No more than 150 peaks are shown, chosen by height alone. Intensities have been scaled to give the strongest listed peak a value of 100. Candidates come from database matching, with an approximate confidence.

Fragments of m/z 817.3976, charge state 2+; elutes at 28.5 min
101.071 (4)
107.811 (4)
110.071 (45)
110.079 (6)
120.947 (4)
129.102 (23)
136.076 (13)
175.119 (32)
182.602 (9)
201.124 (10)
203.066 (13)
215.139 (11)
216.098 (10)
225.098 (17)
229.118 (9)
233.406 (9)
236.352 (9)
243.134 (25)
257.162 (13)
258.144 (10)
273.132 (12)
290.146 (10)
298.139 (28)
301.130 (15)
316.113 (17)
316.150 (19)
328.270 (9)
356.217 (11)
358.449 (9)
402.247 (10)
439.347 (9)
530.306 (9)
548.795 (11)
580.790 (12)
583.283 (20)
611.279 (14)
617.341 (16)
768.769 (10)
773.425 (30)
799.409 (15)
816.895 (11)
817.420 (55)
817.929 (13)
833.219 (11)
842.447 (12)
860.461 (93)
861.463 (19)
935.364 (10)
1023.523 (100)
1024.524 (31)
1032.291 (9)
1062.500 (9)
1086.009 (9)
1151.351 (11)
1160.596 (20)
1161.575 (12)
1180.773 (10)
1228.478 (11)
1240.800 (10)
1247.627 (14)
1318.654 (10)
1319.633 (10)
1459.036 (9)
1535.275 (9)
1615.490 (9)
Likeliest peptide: DSLASHYSGVSQNIR, very strong
Modifications: none
Calculated monoisotopic mass: 1632.7856 Da
Mass error: -3.0 ppm
Bond coverage: 11 of 14
Residues whose order the peaks leave open: D1-S2, G9-V10, N13-I14
Labelled peaks: imm Q at 101.07; imm H at 110.07; imm Y at 136.08; y1 at 175.12; int. SL at 201.12; b2 at 203.07; int. SQ at 216.10; int. SH at 225.10; b3-H2O at 298.14; int. HY at 301.13; b3 at 316.15; y3 at 402.25; y4 at 530.31; y10++ at 580.79; a6 at 583.28; b6 at 611.28; y5 at 617.34; y7 at 773.43; y8-H2O at 842.45; y8 at 860.46; y8 M+1 at 861.46; y9 at 1023.52; y9 M+1 at 1024.52; y10 at 1160.60; y11 at 1247.63; y12 at 1318.65

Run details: Recorded for this sample: run type: standard. Which fragmentation method? HCD. Origin: chemical peptide synthesis.